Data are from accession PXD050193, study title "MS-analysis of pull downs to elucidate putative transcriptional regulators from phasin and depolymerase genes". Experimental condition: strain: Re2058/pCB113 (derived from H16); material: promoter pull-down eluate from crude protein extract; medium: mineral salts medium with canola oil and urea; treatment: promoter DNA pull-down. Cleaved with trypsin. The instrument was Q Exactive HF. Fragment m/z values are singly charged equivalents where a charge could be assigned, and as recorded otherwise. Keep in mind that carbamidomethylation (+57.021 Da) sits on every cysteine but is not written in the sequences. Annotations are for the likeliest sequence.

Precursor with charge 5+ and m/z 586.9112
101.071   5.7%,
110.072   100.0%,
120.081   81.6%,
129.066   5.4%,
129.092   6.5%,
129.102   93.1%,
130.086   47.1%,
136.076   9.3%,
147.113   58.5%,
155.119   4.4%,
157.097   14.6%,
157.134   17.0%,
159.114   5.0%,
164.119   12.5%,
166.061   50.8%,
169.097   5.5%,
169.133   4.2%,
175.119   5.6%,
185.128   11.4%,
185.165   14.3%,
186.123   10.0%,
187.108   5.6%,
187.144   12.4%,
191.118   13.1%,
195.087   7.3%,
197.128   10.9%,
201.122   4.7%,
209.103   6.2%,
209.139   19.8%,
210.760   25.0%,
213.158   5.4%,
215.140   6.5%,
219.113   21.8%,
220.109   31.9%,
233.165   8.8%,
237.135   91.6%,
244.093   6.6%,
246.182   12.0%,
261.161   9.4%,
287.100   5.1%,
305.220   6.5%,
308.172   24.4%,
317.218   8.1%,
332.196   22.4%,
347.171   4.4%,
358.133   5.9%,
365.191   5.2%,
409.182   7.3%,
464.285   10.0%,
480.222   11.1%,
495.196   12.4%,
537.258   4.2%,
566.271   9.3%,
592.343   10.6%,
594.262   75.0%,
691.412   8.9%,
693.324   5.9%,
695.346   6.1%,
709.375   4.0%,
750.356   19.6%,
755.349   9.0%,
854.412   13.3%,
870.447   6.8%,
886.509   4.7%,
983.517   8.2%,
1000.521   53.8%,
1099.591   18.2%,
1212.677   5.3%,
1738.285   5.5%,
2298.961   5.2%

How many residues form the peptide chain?
Residue count: 28.

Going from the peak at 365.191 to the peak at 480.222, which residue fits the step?
Delta = 115.031; match: aspartate (D) (residue mass 115.027).

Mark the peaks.
y1	147.113
y2	246.182
y3	317.218
y3++	159.114
y4	464.285
y5	592.343
y6	691.412
y9	1000.521
y10	1099.591
y11	1212.677
b2	237.135
b3	308.172
b4	365.191
b5	480.222
b6	594.262
b7	693.324
b7++	347.171
b8	750.356
y1-H2O	129.102
y1-NH3	130.086
b12-H2O++	566.271
a2	209.139
int. AG	129.066
int. VG	157.097
int. AL-CO	157.134
int. AL	185.128
int. LV-CO	185.165
int. GK	186.123
int. TL-CO	187.144
int. FA-CO	191.118
int. GH	195.087
int. TL-H2O	197.128
int. HA	209.103
int. LV	213.158
int. TL	215.140
int. FA	219.113
int. LF-CO	233.165
int. AGD	244.093
int. LF	261.161
int. GDN	287.100
int. LFA	332.196
int. AGDN	358.133
int. VDGH	409.182
immonium Q	101.071
immonium H	110.072
immonium F	120.081

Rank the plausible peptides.
VHAGDNVGVGKDHTLFALVDGHVQFAVK
Estimated confidence: 0.99
Runners-up: -